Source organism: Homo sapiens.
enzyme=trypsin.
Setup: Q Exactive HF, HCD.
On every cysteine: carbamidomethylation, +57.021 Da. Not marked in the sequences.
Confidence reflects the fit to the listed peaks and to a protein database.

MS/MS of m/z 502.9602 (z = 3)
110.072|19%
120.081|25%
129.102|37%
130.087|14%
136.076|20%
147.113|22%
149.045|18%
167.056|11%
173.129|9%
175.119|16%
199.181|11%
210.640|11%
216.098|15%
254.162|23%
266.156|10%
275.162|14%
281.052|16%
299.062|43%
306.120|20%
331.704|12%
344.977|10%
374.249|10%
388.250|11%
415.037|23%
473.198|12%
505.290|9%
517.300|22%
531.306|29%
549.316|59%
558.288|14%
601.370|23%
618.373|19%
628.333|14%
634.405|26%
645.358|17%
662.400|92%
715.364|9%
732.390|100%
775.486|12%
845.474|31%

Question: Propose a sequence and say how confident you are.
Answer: PRPPTLLSQEQIK - 99%

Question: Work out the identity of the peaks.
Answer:
* 129.102 = y(1)-H2O
* 130.087 = y(1)-NH3
* 147.113 = y(1)
* 216.098 = int(SQ)
* 254.162 = b(2)
* 266.156 = b(5)-H2O++
* 275.162 = b(5)++
* 331.704 = b(6)++
* 473.198 = int(SQEQ)
* 517.300 = y(4)
* 531.306 = b(5)-H2O
* 549.316 = b(5)
* 628.333 = y(5)-NH3
* 634.405 = a(6)
* 645.358 = y(5)
* 662.400 = b(6)
* 715.364 = y(6)-NH3
* 732.390 = y(6)
* 775.486 = b(7)
* 845.474 = y(7)

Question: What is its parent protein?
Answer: Eukaryotic translation initiation factor 3 subunit B (EIF3B, P55884), residues 706 to 718.

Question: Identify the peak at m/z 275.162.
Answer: The ion observed at m/z 275.162 is b(5)++. It represents the first 5 residues (PRPPT), charge 2+.

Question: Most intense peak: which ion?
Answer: mz=732.390; ion=y(6); description=the last 6 residues (SQEQIK), charge 1+

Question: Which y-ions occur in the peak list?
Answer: y1, y4, y5, y6 and y7.